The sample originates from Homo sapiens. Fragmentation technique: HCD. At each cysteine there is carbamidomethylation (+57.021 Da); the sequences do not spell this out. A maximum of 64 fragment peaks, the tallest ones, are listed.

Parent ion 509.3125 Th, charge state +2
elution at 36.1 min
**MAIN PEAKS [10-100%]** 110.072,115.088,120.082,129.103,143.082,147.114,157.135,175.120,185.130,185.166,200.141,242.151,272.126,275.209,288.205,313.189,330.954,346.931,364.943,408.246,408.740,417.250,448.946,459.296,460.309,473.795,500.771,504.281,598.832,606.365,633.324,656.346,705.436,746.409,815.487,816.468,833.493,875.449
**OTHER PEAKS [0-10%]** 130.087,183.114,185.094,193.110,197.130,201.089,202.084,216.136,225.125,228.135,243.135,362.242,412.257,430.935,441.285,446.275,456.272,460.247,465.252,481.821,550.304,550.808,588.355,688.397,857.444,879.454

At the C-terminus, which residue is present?
K, lysine.

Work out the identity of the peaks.
y1 +K at 147.11 | y2 +K at 275.21 | y3 +S at 362.24 | y4 +P at 459.30 | y5 +F at 606.37 | y6 +V at 705.44 | y7 +Q at 833.49 | y7²⁺ at 417.25 | y8²⁺ +L at 473.80 | b2 +AL at 185.13 | b3 +Q at 313.19 | b4 +V at 412.26 | y1-H2O at 129.10 | y1-NH3 at 130.09 | y4-H2O at 441.29 | y5-H2O at 588.36 | y7-H2O at 815.49 | y7-NH3 at 816.47 | y7-H2O²⁺ at 408.25 | y7-NH3²⁺ at 408.74 | a2 at 157.14 | int PS at 185.09 | int QV-CO at 200.14 | int SK at 216.14 | int QV at 228.14 | int LQ at 242.15 | Imm-F at 120.08

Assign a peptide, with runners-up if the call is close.
ALQVFPSKK (confidence 99%)

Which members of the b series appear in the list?
b2, b3 and b4.

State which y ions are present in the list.
y1, y2, y3, y4, y5, y6, y7 and y8.